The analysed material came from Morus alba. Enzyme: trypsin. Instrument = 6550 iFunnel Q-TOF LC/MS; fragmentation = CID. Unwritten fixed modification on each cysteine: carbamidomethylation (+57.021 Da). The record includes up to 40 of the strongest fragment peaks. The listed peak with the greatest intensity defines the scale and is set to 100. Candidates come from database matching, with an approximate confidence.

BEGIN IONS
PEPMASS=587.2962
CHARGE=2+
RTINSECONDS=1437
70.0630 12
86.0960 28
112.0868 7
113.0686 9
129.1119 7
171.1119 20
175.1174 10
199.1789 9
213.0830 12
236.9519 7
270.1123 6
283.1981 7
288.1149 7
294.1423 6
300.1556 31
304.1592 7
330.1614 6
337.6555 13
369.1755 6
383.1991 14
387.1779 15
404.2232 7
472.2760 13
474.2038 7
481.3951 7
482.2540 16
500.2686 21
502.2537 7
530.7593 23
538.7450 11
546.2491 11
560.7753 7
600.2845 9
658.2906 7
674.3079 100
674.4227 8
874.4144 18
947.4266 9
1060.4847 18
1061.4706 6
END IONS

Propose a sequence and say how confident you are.
IGETVPGSEER, probable

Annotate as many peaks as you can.
| m/z | ion |
|---|---|
| 674.3079 | y6+ |
| 300.1556 | b3+ |
| 86.0960 | immonium L/I |
| 500.2686 | b5+ |
| 171.1119 | b2+ |
| 874.4144 | y8+ |
| 1060.4847 | y10+ |
| 482.2540 | b5-H2O+ |
| 337.6555 | y6++ |
| 472.2760 | a5+ |
| 70.0630 | immonium P |
| 175.1174 | y1+ |
| 288.1149 | internal GET |
| 112.0868 | immonium R-NH3 |
| 304.1592 | y2+ |
| 129.1119 | immonium R |
| 330.1614 | internal ETV |

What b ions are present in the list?
b2, b3 and b5.

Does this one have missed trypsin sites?
Count: 0.

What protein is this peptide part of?
KH domain-containing protein (L484_013579, W9QPS3, Morus notabilis), residues 78 to 88.

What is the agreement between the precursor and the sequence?
From the calculated m/z, 587.2909, an error of +9.0 ppm follows.